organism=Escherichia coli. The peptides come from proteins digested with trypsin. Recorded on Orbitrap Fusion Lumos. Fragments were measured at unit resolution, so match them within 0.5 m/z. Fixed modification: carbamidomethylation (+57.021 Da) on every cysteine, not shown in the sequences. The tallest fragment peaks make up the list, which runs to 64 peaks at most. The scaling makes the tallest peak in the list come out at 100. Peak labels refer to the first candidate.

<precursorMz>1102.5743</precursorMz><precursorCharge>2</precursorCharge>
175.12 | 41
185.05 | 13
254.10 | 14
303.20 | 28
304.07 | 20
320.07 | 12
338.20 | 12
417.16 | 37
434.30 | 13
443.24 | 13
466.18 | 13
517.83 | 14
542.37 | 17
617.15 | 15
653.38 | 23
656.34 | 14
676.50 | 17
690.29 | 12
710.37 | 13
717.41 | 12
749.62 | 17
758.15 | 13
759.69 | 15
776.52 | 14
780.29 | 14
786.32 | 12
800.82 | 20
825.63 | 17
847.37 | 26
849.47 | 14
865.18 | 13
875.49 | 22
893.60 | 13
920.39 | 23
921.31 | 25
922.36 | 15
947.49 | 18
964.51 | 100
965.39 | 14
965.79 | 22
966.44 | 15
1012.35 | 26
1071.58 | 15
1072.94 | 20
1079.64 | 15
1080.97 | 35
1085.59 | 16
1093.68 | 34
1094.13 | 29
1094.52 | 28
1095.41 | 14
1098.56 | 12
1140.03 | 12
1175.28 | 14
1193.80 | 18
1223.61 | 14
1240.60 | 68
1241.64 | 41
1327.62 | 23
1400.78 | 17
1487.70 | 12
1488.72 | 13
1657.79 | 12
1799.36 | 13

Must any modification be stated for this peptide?
None.

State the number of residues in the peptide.
Length: 20 residues.

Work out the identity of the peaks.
{"y(1)": 175.12, "y(8)": 893.60, "y(9)": 964.51, "y(10)": 1079.64, "y(13)": 1400.78, "y(14)": 1487.70, "y(15)^2": 800.82, "y(16)": 1657.79, "b(2)": 320.07, "b(3)": 434.30, "b(6)": 717.41, "b(8)": 875.49, "b(11)": 1240.60, "y(6)-H2O": 690.29, "y(9)-NH3": 947.49, "b(2)-NH3": 303.20, "b(3)-NH3": 417.16, "b(11)-NH3": 1223.61, "a(7)": 776.52, "b(12)^2 or y(12)-H2O^2": 656.34, "prec-H2O^2": 1093.68, "y(9) 13C": 965.39, "b(11) 13C": 1241.64, "y(14) 13C": 1488.72}

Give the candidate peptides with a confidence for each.
YRNIGISAHIDAGKTTTTER
Confidence: very strong, 99%
Next best: none close

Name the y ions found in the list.
y1, y8, y9, y10, y13, y14, y15 and y16.

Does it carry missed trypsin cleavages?
2, C-terminal to R2 and K14.